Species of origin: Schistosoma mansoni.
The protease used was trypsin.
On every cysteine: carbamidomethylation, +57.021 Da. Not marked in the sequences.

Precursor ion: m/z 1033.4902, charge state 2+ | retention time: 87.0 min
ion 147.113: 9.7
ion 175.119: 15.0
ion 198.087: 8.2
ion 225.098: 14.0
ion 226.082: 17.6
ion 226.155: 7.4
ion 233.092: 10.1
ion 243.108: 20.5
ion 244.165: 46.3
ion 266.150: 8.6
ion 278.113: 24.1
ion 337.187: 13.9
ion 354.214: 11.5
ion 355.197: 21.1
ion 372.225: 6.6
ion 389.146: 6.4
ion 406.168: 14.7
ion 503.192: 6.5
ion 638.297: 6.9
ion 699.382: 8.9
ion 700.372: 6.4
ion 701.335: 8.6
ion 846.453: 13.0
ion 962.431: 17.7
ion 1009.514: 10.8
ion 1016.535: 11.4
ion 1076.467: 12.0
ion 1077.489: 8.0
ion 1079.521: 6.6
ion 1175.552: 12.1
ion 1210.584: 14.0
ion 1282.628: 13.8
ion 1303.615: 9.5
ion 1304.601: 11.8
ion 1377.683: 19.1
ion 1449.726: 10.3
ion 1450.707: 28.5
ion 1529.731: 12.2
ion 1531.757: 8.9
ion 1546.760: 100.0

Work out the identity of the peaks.
* 147.11 = y1 +K
* 244.17 = y2 +P
* 372.23 = y3 +Q
* 699.38 = y6 +NNV
* 846.45 = y7 +F
* 1009.51 = y8 +Y
* 1210.58 = y10 +SN
* 1449.73 = y13 +PAA
* 1546.76 = y14 +P
* 278.11 = b2 +YN
* 406.17 = b3 +Q
* 226.16 = y2-H2O
* 354.21 = y3-H2O
* 355.20 = y3-NH3
* 1529.73 = y14-NH3
* 389.15 = b3-NH3
* 503.19 = b4-NH3
* 243.11 = internal NQ
* 266.15 = internal PPA
* 337.19 = internal PPAA

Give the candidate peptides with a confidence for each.
YNQNPPAASNYFNNVQPK (confidence 99%)